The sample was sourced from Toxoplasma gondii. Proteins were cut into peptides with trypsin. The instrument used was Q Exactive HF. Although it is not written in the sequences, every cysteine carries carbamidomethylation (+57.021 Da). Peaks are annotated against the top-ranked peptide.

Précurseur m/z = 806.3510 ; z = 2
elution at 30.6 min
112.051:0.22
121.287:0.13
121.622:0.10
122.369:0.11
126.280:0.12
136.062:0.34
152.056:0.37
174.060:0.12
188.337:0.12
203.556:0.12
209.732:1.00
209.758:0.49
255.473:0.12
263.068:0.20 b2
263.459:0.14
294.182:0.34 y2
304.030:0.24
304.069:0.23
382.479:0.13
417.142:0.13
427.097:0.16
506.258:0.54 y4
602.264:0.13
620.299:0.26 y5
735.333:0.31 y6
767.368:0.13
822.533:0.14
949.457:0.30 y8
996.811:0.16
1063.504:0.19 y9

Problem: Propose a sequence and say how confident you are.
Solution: M(ox)DGTQNTLDNPDFK - almost certain

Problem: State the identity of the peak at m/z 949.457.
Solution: The ion observed at m/z 949.457 is y8. It represents the last 8 residues (TLDNPDFK), charge 1+.

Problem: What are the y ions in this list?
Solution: y2, y4, y5, y6, y8 and y9.

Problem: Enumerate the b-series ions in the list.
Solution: b2.

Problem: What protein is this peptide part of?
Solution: protein disulfide-isomerase (TGME49_238040, S8GGD3), residues 1037 to 1050.